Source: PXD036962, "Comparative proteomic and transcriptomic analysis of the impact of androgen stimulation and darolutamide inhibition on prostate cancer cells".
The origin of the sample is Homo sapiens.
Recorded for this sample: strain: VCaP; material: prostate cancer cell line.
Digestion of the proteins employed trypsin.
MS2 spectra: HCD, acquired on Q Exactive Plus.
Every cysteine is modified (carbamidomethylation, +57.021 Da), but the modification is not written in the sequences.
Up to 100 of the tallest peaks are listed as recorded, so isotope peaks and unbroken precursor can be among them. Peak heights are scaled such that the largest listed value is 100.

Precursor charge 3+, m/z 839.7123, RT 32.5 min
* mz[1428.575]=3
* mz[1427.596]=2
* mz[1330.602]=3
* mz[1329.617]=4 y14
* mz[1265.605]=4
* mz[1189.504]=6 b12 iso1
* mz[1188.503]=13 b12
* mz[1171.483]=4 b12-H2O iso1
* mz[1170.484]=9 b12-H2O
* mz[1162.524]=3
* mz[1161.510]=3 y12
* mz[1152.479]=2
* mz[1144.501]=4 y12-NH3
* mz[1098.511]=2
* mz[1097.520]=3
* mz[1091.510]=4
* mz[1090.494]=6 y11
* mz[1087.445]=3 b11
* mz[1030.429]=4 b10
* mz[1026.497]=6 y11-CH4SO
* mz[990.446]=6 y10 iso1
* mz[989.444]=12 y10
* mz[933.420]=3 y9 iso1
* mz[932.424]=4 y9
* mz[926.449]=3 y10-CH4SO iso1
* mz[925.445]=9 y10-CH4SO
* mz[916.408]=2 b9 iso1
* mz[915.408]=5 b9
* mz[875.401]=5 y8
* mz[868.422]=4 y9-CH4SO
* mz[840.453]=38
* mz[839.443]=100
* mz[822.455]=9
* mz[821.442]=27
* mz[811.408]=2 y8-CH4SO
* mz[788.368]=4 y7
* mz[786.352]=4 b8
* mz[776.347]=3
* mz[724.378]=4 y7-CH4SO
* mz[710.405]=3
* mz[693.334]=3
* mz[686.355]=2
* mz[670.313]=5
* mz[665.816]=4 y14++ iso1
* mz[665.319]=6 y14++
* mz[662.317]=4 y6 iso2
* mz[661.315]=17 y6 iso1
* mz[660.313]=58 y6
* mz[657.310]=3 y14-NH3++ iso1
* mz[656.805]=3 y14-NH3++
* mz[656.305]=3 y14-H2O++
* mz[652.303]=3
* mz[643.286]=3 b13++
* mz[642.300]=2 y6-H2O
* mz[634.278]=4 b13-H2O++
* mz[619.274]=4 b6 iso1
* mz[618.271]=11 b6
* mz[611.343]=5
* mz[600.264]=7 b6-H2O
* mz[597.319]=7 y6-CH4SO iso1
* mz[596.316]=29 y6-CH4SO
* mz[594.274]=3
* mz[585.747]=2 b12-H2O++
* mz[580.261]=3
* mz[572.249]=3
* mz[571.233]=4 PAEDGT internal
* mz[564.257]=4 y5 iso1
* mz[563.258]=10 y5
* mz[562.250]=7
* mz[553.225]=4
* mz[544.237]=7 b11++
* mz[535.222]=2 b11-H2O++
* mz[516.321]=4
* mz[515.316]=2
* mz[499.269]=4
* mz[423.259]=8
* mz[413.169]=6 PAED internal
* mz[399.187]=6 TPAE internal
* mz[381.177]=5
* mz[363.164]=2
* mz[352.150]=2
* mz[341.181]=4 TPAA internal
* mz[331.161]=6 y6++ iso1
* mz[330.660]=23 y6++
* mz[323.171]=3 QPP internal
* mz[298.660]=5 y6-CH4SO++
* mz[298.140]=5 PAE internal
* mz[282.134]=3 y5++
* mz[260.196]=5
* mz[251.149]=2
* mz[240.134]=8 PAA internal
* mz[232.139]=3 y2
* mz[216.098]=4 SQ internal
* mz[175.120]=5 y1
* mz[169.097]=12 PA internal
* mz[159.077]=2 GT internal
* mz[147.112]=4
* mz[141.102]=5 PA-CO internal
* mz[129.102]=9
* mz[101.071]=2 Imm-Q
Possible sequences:
1. KSEDGTPAEDGTPAATGGSQPPSM(ox)GR, very strong, 99%
Modifications: oxidation on M24 | Calculated mass: 2516.1085 Da | Intensity explained: 59% | Bond coverage: 17 of 25 | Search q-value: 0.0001 | Taxon: Homo sapiens | Measured neutral mass: 2516.115 Da | Residues whose order the peaks leave open: K1-T6, P7-A8, P22-M24